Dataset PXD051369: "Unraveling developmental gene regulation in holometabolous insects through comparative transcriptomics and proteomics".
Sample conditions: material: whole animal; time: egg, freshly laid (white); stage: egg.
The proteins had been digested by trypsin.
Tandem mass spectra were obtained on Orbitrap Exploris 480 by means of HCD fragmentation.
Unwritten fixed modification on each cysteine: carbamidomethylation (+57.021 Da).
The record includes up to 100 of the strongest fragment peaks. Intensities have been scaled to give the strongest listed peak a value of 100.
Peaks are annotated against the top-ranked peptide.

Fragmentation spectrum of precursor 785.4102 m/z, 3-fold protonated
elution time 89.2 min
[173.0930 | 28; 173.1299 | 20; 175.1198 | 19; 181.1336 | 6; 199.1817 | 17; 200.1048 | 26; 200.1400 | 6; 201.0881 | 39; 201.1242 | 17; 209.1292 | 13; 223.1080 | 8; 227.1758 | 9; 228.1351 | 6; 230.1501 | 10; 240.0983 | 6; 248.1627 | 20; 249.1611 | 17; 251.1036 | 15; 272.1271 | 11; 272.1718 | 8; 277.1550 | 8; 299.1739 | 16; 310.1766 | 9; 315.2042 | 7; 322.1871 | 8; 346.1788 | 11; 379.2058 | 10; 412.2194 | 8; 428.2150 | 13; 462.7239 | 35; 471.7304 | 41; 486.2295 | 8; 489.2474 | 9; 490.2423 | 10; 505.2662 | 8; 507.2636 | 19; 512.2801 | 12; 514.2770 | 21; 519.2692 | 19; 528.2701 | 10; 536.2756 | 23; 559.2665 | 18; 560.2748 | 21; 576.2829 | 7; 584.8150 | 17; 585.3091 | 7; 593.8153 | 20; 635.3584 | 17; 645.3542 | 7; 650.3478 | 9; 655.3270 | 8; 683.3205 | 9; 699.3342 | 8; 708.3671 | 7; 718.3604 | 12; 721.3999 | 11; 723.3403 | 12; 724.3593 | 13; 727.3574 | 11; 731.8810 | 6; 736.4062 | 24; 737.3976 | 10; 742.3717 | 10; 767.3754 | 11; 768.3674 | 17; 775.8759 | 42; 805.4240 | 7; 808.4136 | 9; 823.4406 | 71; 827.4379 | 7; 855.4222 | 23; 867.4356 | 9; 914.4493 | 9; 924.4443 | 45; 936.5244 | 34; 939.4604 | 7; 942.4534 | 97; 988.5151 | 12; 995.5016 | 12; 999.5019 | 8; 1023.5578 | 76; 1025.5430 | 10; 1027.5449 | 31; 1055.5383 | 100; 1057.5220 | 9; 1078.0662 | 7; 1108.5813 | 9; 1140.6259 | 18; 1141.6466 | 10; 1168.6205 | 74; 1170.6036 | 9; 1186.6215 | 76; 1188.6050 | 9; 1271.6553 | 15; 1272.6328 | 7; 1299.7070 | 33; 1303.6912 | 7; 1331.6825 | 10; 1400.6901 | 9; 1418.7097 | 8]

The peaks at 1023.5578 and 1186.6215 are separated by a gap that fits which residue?
The step is 163.0637; tyrosine (Y) has residue mass 163.0633 and matches it.

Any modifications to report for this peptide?
Nope.

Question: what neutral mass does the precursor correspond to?
2353.209 Da, the result of (m/z minus 1.00728) times 3.

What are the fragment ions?
m/z 248.1627: y2
m/z 379.2058: y3
m/z 507.2636: y4
m/z 635.3584: y5
m/z 736.4062: y6
m/z 823.4406: y7
m/z 412.2194: y7^2
m/z 936.5244: y8
m/z 1023.5578: y9
m/z 512.2801: y9^2
m/z 1186.6215: y10
m/z 593.8153: y10^2
m/z 1299.7070: y11
m/z 201.0881: b2
m/z 272.1271: b3
m/z 559.2665: b5
m/z 727.3574: b7
m/z 855.4222: b8
m/z 428.2150: b8^2
m/z 942.4534: b9
m/z 471.7304: b9^2
m/z 1055.5383: b10
m/z 528.2701: b10^2
m/z 1168.6205: b11
m/z 584.8150: b11^2
m/z 1331.6825: b12
m/z 1418.7097: b13
m/z 988.5151: b18^2
m/z 230.1501: y2-H2O
m/z 489.2474: y4-H2O
m/z 490.2423: y4-NH3
m/z 805.4240: y7-H2O
m/z 924.4443: b9-H2O
m/z 462.7239: b9-H2O^2
m/z 519.2692: b10-H2O^2
m/z 173.0930: a2
m/z 1027.5449: a10
m/z 1140.6259: a11
m/z 1303.6912: a12
m/z 173.1299: SI-CO internal
m/z 199.1817: IL-CO internal
m/z 200.1048: AQ internal
m/z 201.1242: SI internal
m/z 223.1080: YS-CO internal
m/z 227.1758: IL internal
m/z 249.1611: LY-CO internal
m/z 251.1036: YS internal
m/z 277.1550: LY internal

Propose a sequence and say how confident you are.
* AEAMRPAQSILYSLSTKQMTK	fairly confident, 90%

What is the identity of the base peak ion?
Peak m/z 1055.5383 -> b10: the first 10 residues (AEAMRPAQSI), charge 1+.

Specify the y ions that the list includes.
y2, y3, y4, y5, y6, y7, y8, y9, y10 and y11.

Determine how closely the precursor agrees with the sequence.
The theoretical m/z is 785.4117, which gives an error of -2.0 ppm.